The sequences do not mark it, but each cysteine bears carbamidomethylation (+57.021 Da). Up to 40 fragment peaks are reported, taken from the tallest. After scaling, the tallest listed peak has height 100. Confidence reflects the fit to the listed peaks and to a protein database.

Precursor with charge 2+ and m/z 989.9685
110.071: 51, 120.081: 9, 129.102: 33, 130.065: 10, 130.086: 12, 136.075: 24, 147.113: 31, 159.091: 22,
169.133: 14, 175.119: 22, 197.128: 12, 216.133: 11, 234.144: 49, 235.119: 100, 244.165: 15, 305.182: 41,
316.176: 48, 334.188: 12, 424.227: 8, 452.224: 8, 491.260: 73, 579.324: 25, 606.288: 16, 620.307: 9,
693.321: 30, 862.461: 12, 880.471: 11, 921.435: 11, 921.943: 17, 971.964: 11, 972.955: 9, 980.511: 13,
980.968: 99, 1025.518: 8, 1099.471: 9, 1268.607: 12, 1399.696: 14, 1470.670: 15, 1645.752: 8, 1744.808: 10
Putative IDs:
  HPVTGQFLYQDSN[Deamidated]WASK (confidence 0.99)
Elemental formula: C90H127N23O28; Theoretical neutral mass: 1977.9221 Da; Bond coverage: 11 of 16; Protein match: Transferrin receptor protein 1 (TFRC, P02786); Position in protein: 515-531; Taxon: Homo sapiens
Labelled peaks:
110.071: 51 <imm. H>, 120.081: 9 <imm. F>, 129.102: 33 <y1-H2O>, 130.065: 10 <none>, 130.086: 12 <y1-NH3>, 136.075: 24 <imm. Y>, 147.113: 31 <y1>, 159.091: 22 <imm. W>,
169.133: 14 <int. PV-CO>, 175.119: 22 <none>, 197.128: 12 <int. PV>, 216.133: 11 <y2-H2O>, 234.144: 49 <y2>, 235.119: 100 <b2>, 244.165: 15 <none>, 305.182: 41 <y3>,
316.176: 48 <b3-H2O>, 334.188: 12 <b3>, 424.227: 8 <none>, 452.224: 8 <none>, 491.260: 73 <y4>, 579.324: 25 <none>, 606.288: 16 <y5>, 620.307: 9 <b6>,
693.321: 30 <y6>, 862.461: 12 <b8-H2O>, 880.471: 11 <b8>, 921.435: 11 <y16²⁺>, 921.943: 17 <y16²⁺ iso1>, 971.964: 11 <none>, 972.955: 9 <none>, 980.511: 13 <none>,
980.968: 99 <precursor-H2O²⁺>, 1025.518: 8 <b9-H2O>, 1099.471: 9 <y9>, 1268.607: 12 <b11-H2O>, 1399.696: 14 <none>, 1470.670: 15 <b13-H2O>, 1645.752: 8 <y14>, 1744.808: 10 <y15>

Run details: The specimen is from Homo sapiens. Sample conditions: strain: primary erythroid progenitor (CFU-E) cells; material: whole cell lysate; clinical group: healthy donor; treatment: unstimulated, growth factor deprived; method: label-free LC-MS/MS, Q Exactive. enzyme=trypsin. Fragmentation technique: HCD.